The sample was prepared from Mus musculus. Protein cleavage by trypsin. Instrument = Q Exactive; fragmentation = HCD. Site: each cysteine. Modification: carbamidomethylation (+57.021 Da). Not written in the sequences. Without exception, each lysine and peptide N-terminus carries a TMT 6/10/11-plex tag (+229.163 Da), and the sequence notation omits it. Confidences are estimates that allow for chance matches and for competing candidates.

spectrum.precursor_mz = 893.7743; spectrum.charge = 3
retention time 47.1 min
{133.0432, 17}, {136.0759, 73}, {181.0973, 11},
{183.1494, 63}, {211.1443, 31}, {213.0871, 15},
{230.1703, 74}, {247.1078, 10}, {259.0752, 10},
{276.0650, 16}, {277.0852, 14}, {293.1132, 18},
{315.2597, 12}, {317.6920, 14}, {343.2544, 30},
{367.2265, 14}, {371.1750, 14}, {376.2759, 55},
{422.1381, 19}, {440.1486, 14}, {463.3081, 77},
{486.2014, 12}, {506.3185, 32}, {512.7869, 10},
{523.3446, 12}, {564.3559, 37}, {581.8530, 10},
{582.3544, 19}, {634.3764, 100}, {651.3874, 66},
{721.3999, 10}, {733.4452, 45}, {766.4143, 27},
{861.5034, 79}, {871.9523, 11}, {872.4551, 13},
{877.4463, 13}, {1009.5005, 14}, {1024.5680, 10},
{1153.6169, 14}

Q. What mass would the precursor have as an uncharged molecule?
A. That works out to 2678.301 Da: (m/z − 1.00728) × 3.

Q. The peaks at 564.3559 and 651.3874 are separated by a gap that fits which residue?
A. Here the gap is 87.0315, a match for serine (S) with its residue mass of 87.0320.

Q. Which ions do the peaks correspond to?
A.
634.3764 → b3
861.5034 → b5
463.3081 → y2
230.1703 → tag ion
136.0759 → Y immonium
651.3874 → y4
183.1494 → int PL-CO
376.2759 → y1
733.4452 → b4
564.3559 → y3
506.3185 → b2
211.1443 → int PL
343.2544 → b1
766.4143 → y5
422.1381 → int YEM[Oxidation]-H2O
293.1132 → int YE
133.0432 → C(cam) immonium
276.0650 → int CD
371.1750 → int PLC
1009.5005 → y7
277.0852 → int EM[Oxidation]
440.1486 → int YEM[Oxidation]
1153.6169 → b7
877.4463 → y6-NH3
486.2014 → int PLCD
315.2597 → a1
259.0752 → int EM[Oxidation]-H2O
1024.5680 → b6

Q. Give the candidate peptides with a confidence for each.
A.
1. LYQVQYEM[Oxidation]PLCDQDSTSK (0.99)

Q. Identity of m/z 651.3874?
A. Identity of m/z 651.3874: y4 - the last 4 residues (STSK), charge 1+.

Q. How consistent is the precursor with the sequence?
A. From the calculated m/z, 893.7731, an error of +1.4 ppm follows.

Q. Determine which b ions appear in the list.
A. b1, b2, b3, b4, b5, b6 and b7.